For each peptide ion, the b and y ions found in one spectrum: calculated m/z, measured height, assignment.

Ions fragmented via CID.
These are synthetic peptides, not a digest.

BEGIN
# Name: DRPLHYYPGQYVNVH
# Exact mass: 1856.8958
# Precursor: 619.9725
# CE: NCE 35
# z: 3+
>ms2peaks
- 255.145 40 "y2"
- 272.135 30 "b2"
- 310.169 320 "b5(2+)"
- 369.188 70 "y3"
- 391.701 860 "b6(2+)"
- 457.230 1000 "y8(2+)"
- 468.257 60 "y4"
- 473.233 680 "b7(2+)"
- 482.272 70 "b4"
- 521.759 50 "b8(2+)"
- 538.762 210 "y9(2+)"
- 550.270 50 "b9(2+)"
- 631.320 90 "y5"
- 688.823 30 "y11(2+)"
- 695.831 100 "b11(2+)"
- 745.365 80 "y12(2+)"
- 759.378 80 "y6"
- 782.394 200 "b6"
- 793.891 60 "y13(2+)"
- 802.386 270 "b13(2+)"
- 816.400 140 "y7"
- 851.920 430 "b14(2+)"
- 913.453 970 "y8"
- 945.458 600 "b7"
- 1076.516 80 "y9"
- 1239.579 20 "y10"
END

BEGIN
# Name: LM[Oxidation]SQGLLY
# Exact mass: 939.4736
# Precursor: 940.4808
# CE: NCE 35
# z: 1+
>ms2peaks
- 348.159 10 "b3"
- 476.217 30 "b4"
- 533.239 30 "b5"
- 593.329 90 "y5"
- 646.323 330 "b6"
- 759.407 1000 "b7"
- 827.397 50 "y7"
END

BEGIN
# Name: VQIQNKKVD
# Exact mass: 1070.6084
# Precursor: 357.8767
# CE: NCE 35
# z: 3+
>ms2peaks
- 228.134 120 "b2"
- 366.206 20 "y6(2+)"
- 420.259 10 "b7(2+)"
- 422.748 1000 "y7(2+)"
- 469.277 20 "b4"
- 486.777 460 "y8(2+)"
END

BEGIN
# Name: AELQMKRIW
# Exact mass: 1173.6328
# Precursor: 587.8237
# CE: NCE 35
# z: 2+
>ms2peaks
- 201.087 80 "b2"
- 205.097 70 "y1"
- 314.171 60 "b3"
- 318.181 50 "y2"
- 367.213 20 "y5(2+)"
- 429.237 100 "b7(2+)"
- 431.242 50 "y6(2+)"
- 442.230 40 "b4"
- 474.282 260 "y3"
- 485.779 160 "b8(2+)"
- 487.784 1000 "y7(2+)"
- 552.305 100 "y8(2+)"
- 573.270 70 "b5"
- 602.377 190 "y4"
- 733.418 360 "y5"
- 857.466 90 "b7"
- 861.476 130 "y6"
- 970.550 50 "b8"
- 974.560 60 "y7"
END

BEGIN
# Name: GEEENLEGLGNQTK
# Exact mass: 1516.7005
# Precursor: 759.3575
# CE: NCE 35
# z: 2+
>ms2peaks
- 248.160 30 "y2"
- 316.114 30 "b3"
- 359.198 60 "y7(2+)"
- 376.219 40 "y3"
- 445.157 50 "b4"
- 490.262 180 "y4"
- 547.283 1000 "y5"
- 559.199 30 "b5"
- 601.804 30 "y11(2+)"
- 660.367 130 "y6"
- 666.326 150 "y12(2+)"
- 672.284 220 "b6"
- 717.389 810 "y7"
- 730.847 10 "y13(2+)"
- 801.326 180 "b7"
- 846.432 590 "y8"
- 858.348 40 "b8"
- 959.516 190 "y9"
- 971.432 420 "b9"
- 1028.453 90 "b10"
- 1073.559 180 "y10"
- 1142.496 50 "b11"
- 1202.601 70 "y11"
- 1270.555 70 "b12"
- 1331.644 20 "y12"
- 1371.602 60 "b13"
END

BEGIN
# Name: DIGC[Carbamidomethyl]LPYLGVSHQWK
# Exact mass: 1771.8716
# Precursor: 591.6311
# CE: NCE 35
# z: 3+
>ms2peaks
- 229.118 40 "b2"
- 607.819 50 "y10(2+)"
- 664.362 80 "y11(2+)"
- 744.377 50 "y12(2+)"
- 772.888 1000 "y13(2+)"
END

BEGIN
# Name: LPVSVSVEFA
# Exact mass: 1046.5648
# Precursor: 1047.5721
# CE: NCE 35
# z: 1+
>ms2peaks
- 310.213 10 "b3"
- 397.245 20 "b4"
- 496.313 40 "b5"
- 583.345 50 "b6"
- 682.413 40 "b7"
- 738.367 40 "y7"
- 811.456 220 "b8"
- 837.435 20 "y8"
- 934.488 30 "y9"
- 958.524 1000 "b9"
END

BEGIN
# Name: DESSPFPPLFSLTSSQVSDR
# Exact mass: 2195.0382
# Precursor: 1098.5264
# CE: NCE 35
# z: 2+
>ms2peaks
- 377.178 50 "y3"
- 419.141 10 "b4"
- 476.246 30 "y4"
- 516.194 10 "b5"
- 604.305 30 "y5"
- 663.262 60 "b6"
- 691.337 90 "y6"
- 760.315 10 "b7"
- 767.399 1000 "y14(2+)"
- 778.369 130 "y7"
- 840.933 20 "y15(2+)"
- 879.417 180 "y8"
- 889.460 520 "y16(2+)"
- 932.976 300 "y17(2+)"
- 970.452 120 "b9"
- 976.492 70 "y18(2+)"
- 992.501 80 "y9"
- 1041.013 10 "y19(2+)"
- 1079.533 230 "y10"
- 1117.520 80 "b10"
- 1204.552 30 "b11"
- 1226.601 230 "y11"
- 1317.636 60 "b12"
- 1339.685 20 "y12"
- 1418.684 60 "b13"
- 1436.738 100 "y13"
- 1505.716 40 "b14"
- 1533.791 750 "y14"
- 1592.748 20 "b15"
- 1680.859 10 "y15"
- 1720.807 20 "b16"
- 1777.912 50 "y16"
- 1819.875 60 "b17"
END